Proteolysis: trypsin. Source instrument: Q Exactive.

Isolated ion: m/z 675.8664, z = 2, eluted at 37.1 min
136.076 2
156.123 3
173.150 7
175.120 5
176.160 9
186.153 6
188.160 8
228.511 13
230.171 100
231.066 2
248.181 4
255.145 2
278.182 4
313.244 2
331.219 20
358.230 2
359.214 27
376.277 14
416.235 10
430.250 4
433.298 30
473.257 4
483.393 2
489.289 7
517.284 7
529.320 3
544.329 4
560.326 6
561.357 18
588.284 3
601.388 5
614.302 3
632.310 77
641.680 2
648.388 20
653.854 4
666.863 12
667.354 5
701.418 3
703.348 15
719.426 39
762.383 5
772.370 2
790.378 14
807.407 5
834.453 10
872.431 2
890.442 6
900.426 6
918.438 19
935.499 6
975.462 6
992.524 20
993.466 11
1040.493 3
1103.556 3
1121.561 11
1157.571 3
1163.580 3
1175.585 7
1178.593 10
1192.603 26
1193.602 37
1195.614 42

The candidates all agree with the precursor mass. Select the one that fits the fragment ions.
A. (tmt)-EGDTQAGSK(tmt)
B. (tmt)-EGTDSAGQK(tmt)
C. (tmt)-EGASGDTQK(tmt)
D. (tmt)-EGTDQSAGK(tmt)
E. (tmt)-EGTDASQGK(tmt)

Option E: (tmt)-EGTDASQGK(tmt). Ion types: b and y; matched: 8 for A, 12 for B, 6 for C, 12 for D and 16 for E.

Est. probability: 99%
Peak annotations: 230.171 cleaved tag | 331.219 a1 | 359.214 b1 | 376.277 y1 | 416.235 b2 | 433.298 y2 | 489.289 a3 | 517.284 b3 | 544.329 y3-17 | 561.357 y3 | 614.302 b4-18 | 632.310 b4 | 648.388 y4 | 666.863 parent-18(2+) | 667.354 parent-17(2+) | 701.418 y5-18 | 703.348 b5 | 719.426 y5 | 762.383 a6 | 772.370 b6-18 | 790.378 b6 | 834.453 y6 | 890.442 a7 | 900.426 b7-18 | 918.438 b7 | 935.499 y7 | 975.462 b8 | 992.524 y8